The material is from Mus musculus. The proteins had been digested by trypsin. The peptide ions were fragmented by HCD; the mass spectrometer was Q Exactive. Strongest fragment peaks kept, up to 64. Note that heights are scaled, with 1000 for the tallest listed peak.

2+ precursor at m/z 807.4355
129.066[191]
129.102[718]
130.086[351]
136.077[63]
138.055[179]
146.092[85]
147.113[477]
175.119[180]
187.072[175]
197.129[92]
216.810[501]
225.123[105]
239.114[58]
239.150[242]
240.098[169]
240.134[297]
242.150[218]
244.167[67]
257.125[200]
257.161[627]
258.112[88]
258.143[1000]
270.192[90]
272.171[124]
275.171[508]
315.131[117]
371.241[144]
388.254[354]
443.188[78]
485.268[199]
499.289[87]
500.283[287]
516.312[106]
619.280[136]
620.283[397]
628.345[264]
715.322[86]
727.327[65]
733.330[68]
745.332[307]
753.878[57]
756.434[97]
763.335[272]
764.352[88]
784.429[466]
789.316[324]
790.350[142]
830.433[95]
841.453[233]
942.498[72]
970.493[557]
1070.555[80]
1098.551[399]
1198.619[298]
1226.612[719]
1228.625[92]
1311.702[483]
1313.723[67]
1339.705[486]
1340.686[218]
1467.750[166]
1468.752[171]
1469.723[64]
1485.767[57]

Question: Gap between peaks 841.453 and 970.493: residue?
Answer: Taking the difference yields 129.040, in agreement with glutamate (E), residue mass 129.043.

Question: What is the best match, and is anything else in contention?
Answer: RLTEQK(+27.99)GEQQIQK, 90%

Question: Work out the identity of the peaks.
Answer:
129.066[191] ?
129.102[718] y1-H2O
130.086[351] y1-NH3
136.077[63] ?
138.055[179] ?
146.092[85] ?
147.113[477] y1
175.119[180] ?
187.072[175] int GE
197.129[92] ?
216.810[501] ?
225.123[105] ?
239.114[58] ?
239.150[242] ?
240.098[169] ?
240.134[297] ?
242.150[218] int QI
244.167[67] ?
257.125[200] int QQ
257.161[627] y2-H2O
258.112[88] ?
258.143[1000] y2-NH3
270.192[90] b2
272.171[124] ?
275.171[508] y2
315.131[117] int GEQ
371.241[144] b3
388.254[354] y3
443.188[78] int GEQQ
485.268[199] ?
499.289[87] y4-NH3
500.283[287] b4
516.312[106] y4
619.280[136] ?
620.283[397] ?
628.345[264] b5
715.322[86] ?
727.327[65] ?
733.330[68] ?
745.332[307] ?
753.878[57] ?
756.434[97] a6
763.335[272] ?
764.352[88] ?
784.429[466] b6
789.316[324] ?
790.350[142] ?
830.433[95] y7
841.453[233] b7
942.498[72] a8
970.493[557] b8
1070.555[80] a9
1098.551[399] b9
1198.619[298] a10
1226.612[719] b10
1228.625[92] ?
1311.702[483] a11
1313.723[67] ?
1339.705[486] b11
1340.686[218] ?
1467.750[166] b12
1468.752[171] b12 iso1
1469.723[64] ?
1485.767[57] ?

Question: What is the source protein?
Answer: FACT complex subunit SPT16 (Supt16h, Q920B9), residues 492 to 504; it is shared, with other genes numbering 1.

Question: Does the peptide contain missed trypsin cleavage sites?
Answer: 1 missed, following R1.